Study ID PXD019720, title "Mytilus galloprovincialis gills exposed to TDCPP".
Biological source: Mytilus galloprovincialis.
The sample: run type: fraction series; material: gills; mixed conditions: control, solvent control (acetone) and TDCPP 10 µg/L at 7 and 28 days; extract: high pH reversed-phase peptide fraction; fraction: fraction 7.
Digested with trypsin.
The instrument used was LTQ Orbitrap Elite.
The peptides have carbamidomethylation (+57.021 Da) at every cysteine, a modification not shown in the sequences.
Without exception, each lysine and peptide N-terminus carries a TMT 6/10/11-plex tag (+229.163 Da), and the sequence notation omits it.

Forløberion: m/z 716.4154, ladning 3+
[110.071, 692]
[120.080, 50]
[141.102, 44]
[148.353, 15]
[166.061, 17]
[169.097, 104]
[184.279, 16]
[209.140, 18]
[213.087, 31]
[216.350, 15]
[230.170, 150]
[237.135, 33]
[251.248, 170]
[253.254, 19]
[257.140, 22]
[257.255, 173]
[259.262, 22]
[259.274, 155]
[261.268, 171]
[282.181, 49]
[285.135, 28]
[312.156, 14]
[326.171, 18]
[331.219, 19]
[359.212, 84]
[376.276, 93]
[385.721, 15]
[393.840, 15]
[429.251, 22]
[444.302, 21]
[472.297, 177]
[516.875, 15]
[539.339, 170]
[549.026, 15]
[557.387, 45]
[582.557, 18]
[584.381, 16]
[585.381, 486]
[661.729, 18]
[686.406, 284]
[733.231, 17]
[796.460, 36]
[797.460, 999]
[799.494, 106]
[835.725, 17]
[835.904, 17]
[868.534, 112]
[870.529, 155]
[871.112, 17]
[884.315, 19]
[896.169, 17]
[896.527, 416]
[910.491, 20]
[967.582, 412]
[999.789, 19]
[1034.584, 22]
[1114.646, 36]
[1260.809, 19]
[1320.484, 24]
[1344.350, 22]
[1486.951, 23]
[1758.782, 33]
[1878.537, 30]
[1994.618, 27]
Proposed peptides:
  ELLPDVHFPAIFYK: 0.99
Theoretical neutral mass: 2146.2232 Da; Measured neutral mass: 2146.224 Da
Annotation:
[110.071, 692] = immonium H
[120.080, 50] = immonium F
[141.102, 44] = int(PA-CO)
[148.353, 15] = ?
[166.061, 17] = ?
[169.097, 104] = int(PA)
[184.279, 16] = ?
[209.140, 18] = int(VH-CO)
[213.087, 31] = int(PD)
[216.350, 15] = ?
[230.170, 150] = tag ion
[237.135, 33] = int(VH)
[251.248, 170] = ?
[253.254, 19] = ?
[257.140, 22] = int(HF-CO)
[257.255, 173] = ?
[259.262, 22] = ?
[259.274, 155] = ?
[261.268, 171] = ?
[282.181, 49] = int(PAI)
[285.135, 28] = int(HF)
[312.156, 14] = int(PDV)
[326.171, 18] = int(LPD)
[331.219, 19] = a1
[359.212, 84] = b1
[376.276, 93] = y1
[385.721, 15] = ?
[393.840, 15] = ?
[429.251, 22] = int(FPAI)
[444.302, 21] = a2
[472.297, 177] = b2
[516.875, 15] = ?
[539.339, 170] = y2
[549.026, 15] = ?
[557.387, 45] = a3
[582.557, 18] = ?
[584.381, 16] = ?
[585.381, 486] = b3
[661.729, 18] = ?
[686.406, 284] = y3
[733.231, 17] = ?
[796.460, 36] = ?
[797.460, 999] = b5
[799.494, 106] = y4
[835.725, 17] = ?
[835.904, 17] = ?
[868.534, 112] = a6
[870.529, 155] = y5
[871.112, 17] = ?
[884.315, 19] = ?
[896.169, 17] = ?
[896.527, 416] = b6
[910.491, 20] = ?
[967.582, 412] = y6
[999.789, 19] = ?
[1034.584, 22] = ?
[1114.646, 36] = y7
[1260.809, 19] = ?
[1320.484, 24] = ?
[1344.350, 22] = ?
[1486.951, 23] = ?
[1758.782, 33] = ?
[1878.537, 30] = ?
[1994.618, 27] = ?